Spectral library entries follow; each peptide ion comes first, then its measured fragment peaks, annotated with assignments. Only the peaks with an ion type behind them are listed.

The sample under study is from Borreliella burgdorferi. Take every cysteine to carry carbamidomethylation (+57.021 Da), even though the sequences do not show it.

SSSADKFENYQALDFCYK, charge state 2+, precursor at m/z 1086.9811
m/z 120.081 | intensity 11 | label immonium F
m/z 129.102 | intensity 63 | label y1-H2O
m/z 130.086 | intensity 13 | label y1-NH3
m/z 133.043 | intensity 11 | label immonium C(cam)
m/z 136.076 | intensity 18 | label immonium Y
m/z 147.076 | intensity 7 | label a2
m/z 147.113 | intensity 21 | label y1
m/z 175.071 | intensity 8 | label b2
m/z 244.093 | intensity 32 | label b3-H2O
m/z 244.129 | intensity 30 | label internal DK
m/z 262.104 | intensity 13 | label b3
m/z 274.104 | intensity 19 | label internal SAD
m/z 308.106 | intensity 12 | label internal FC
m/z 310.176 | intensity 53 | label y2
m/z 315.130 | intensity 19 | label b4-H2O
m/z 333.141 | intensity 7 | label b4
m/z 391.162 | intensity 9 | label internal FEN
m/z 430.157 | intensity 12 | label b5-H2O
m/z 448.168 | intensity 35 | label b5
m/z 470.207 | intensity 63 | label y3
m/z 576.263 | intensity 13 | label b6
m/z 617.276 | intensity 100 | label y4
m/z 664.794 | intensity 11 | label b12^2+
m/z 695.339 | intensity 7 | label a7
m/z 705.321 | intensity 41 | label b7-H2O
m/z 723.332 | intensity 53 | label b7
m/z 732.303 | intensity 76 | label y5
m/z 845.387 | intensity 50 | label y6
m/z 852.375 | intensity 46 | label b8
m/z 863.402 | intensity 34 | label y13^2+
m/z 916.424 | intensity 64 | label y7
m/z 920.913 | intensity 8 | label y14^2+
m/z 921.413 | intensity 12 | label y14^2+ 13C
m/z 948.415 | intensity 6 | label b9-H2O
m/z 949.398 | intensity 10 | label b9-NH3
m/z 966.419 | intensity 19 | label b9
m/z 999.952 | intensity 9 | label y16^2+
m/z 1000.451 | intensity 15 | label y16^2+ 13C
m/z 1026.470 | intensity 9 | label y8-H2O
m/z 1027.457 | intensity 25 | label y8-NH3
m/z 1044.484 | intensity 34 | label y8
m/z 1078.475 | intensity 27 | label p-NH3^2+
m/z 1129.481 | intensity 28 | label b10
m/z 1207.546 | intensity 45 | label y9
m/z 1257.542 | intensity 19 | label b11
m/z 1304.561 | intensity 11 | label y10-NH3
m/z 1321.589 | intensity 65 | label y10
m/z 1328.577 | intensity 23 | label b12
m/z 1432.613 | intensity 9 | label y11-H2O
m/z 1441.662 | intensity 14 | label b13
m/z 1450.631 | intensity 69 | label y11
m/z 1556.684 | intensity 29 | label b14
m/z 1580.676 | intensity 7 | label y12-NH3
m/z 1597.697 | intensity 87 | label y12
m/z 1703.743 | intensity 9 | label b15
Reliability: near certain